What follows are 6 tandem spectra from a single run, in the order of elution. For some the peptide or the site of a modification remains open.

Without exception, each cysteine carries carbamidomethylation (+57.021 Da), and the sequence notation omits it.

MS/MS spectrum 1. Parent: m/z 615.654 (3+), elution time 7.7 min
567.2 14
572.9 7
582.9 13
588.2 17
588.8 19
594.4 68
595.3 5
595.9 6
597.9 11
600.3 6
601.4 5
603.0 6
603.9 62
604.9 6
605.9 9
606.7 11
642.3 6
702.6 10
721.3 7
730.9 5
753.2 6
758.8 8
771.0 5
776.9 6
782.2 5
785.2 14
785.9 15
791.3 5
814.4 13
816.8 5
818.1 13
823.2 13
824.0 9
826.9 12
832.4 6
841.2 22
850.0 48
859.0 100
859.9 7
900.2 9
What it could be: none found

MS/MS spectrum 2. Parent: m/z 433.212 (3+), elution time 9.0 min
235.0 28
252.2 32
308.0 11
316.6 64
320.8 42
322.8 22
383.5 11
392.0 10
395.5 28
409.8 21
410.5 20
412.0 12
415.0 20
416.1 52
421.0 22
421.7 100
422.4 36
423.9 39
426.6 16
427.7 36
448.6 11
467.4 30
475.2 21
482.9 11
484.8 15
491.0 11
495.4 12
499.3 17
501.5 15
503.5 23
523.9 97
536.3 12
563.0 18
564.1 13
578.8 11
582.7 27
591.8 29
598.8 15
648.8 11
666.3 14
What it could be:
#1 NHLDADEATRR (85%)
#2 another sequence or form (15%)
Modified residues: none | Bonds covered: 4 of 10 | Order not fixed by the main ion series: N1-H2, A5-D6, E7-R11
Peak annotations: 523.9 = y9++ | 316.6 = y5++ | 252.2 = b2 | 467.4 = y8++ | 409.8 = y7++ | 666.3 = b6

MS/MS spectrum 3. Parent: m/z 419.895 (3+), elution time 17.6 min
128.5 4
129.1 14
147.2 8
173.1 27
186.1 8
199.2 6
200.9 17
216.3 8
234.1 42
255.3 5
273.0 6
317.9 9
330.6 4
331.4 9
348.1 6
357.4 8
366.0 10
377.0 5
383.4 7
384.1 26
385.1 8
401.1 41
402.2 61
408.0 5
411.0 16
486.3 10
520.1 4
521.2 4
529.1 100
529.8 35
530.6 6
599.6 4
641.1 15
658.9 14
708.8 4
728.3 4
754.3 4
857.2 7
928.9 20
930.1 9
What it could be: no reliable match

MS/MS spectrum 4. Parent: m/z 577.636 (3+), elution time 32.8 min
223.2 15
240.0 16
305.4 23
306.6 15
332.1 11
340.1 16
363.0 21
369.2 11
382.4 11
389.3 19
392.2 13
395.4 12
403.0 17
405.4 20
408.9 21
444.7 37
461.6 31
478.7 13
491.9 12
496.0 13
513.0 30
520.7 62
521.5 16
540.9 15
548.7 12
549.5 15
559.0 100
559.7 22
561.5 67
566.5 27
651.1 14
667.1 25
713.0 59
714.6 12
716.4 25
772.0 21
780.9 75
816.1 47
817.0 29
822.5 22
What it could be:
#1 GNQVTNAAGLIKEEMR (55%)
#2 another sequence or form (45%)
Peak annotations: 559.0 = y15+++ or y10++ | 780.9 = y14++ | 520.7 = b11++ or y14+++ | 716.4 = y13++ | 667.1 = y12++

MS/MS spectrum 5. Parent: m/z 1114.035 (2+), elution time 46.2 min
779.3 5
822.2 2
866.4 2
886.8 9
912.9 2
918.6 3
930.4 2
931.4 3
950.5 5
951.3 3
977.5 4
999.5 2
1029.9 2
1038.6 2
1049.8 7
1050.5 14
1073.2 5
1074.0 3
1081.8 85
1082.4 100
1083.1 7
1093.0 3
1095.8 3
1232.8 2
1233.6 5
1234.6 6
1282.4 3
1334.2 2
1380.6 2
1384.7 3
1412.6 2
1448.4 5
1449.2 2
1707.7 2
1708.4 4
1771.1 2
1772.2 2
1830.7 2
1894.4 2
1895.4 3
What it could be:
#1 (pyro)-QTDKPFM(ox)M(ox)PIEDVFSITGR (90%)
Modified residues: cyclisation to pyroglutamate on the N-terminus, oxidation on M7 and oxidation on M8 | Bonds covered: 5 of 18 | Order not fixed by the main ion series: Q1-D3, P5-M7, P9-D12, V13-R19
Peak annotations: 1050.5 = y18-NH3++ | 886.8 = y15++ | 1448.4 = b12 | 1233.6 = y11 | 779.3 = y7 | 950.5 = y16++ | 1380.6 = y12 | 1449.2 = b12 isotope

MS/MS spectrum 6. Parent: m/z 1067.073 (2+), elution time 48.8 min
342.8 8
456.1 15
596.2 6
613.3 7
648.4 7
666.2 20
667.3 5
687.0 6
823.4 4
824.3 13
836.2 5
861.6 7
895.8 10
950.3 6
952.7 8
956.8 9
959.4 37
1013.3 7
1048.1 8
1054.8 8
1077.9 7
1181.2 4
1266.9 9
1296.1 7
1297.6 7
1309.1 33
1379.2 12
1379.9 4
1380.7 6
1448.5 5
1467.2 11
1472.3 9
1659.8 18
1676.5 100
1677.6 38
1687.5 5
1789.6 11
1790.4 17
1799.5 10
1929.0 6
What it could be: no peptide assigned

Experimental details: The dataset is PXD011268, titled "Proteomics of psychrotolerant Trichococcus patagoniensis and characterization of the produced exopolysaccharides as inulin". The analysed material came from Trichococcus patagoniensis. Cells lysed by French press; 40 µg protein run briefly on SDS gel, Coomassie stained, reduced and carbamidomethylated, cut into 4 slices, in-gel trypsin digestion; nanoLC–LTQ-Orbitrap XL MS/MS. Sample conditions: strain: DSM 18806T; material: cells; treatment: growth at 30 °C; extract: French press lysate, in-gel tryptic digest; fraction: gel slice b. The peptides result from digestion with trypsin. Tandem mass spectra were obtained by CID. The fragment scans are low resolution (about ±0.5 m/z).